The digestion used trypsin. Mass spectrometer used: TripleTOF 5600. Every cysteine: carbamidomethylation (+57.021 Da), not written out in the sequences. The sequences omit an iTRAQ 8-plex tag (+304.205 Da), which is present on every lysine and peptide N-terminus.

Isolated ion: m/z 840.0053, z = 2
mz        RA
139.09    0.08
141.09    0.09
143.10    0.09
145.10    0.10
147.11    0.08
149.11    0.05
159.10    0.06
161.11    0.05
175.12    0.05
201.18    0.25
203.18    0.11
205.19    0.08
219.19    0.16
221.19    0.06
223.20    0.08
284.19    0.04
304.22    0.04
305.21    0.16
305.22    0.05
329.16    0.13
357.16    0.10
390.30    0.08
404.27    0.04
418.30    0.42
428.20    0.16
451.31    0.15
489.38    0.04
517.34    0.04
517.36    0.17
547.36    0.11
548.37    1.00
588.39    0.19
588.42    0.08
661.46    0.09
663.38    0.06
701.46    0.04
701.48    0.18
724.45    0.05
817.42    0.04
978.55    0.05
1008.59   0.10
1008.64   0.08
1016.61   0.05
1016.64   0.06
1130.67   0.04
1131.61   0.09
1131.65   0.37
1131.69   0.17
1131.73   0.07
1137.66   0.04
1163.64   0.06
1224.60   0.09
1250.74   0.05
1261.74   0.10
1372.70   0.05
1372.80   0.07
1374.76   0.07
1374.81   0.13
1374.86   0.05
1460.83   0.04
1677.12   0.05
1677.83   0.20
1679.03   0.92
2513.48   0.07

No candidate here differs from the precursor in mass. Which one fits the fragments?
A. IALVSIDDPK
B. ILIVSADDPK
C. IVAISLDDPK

Option C. Ion matches (b and y): 8 for A, 6 for B and 10 for C.

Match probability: 0.99
Matched peaks: y2 = 548.37, b1 = 418.30, b8 = 1131.65, b3 = 588.39, b4 = 701.48, b2 = 517.36, y1 = 451.31, y9 = 1261.74, a1 = 390.30, b7 = 1016.64, y6 = 978.55, a2 = 489.38